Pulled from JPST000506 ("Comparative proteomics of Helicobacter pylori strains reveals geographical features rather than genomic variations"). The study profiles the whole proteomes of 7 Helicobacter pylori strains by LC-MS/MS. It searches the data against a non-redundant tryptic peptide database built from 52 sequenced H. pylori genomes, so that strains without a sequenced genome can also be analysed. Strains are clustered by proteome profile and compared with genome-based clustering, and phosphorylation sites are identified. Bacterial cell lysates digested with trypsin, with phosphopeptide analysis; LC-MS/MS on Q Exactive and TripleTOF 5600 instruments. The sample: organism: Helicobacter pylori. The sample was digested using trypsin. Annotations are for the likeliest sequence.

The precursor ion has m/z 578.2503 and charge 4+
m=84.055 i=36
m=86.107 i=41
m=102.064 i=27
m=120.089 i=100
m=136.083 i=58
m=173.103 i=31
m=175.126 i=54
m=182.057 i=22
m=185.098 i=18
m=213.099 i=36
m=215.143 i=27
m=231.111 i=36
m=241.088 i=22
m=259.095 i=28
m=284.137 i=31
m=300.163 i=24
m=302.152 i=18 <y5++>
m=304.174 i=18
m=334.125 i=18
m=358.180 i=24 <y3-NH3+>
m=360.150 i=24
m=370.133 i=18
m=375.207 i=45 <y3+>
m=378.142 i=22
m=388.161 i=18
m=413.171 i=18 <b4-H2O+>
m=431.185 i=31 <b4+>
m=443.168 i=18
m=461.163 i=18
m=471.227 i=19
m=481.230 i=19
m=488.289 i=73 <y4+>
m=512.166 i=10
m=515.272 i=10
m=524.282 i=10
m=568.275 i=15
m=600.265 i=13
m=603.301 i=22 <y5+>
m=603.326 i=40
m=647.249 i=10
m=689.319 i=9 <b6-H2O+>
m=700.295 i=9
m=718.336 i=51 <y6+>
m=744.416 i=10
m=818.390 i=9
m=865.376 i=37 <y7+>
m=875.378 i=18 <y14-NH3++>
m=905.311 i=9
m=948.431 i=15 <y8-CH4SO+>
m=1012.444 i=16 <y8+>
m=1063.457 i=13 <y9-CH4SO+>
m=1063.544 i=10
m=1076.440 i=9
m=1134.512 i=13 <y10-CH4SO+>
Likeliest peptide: ATEEIYEEFADM[Oxidation]FDDLAER (0.90)
Modifications: oxidation on M12
Molecular formula: C100H144N22O39S
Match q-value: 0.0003
Protein match: DNA protection during starvation protein (dps, P43313)
Residues: 39-57
Observed mass: 2308.972 Da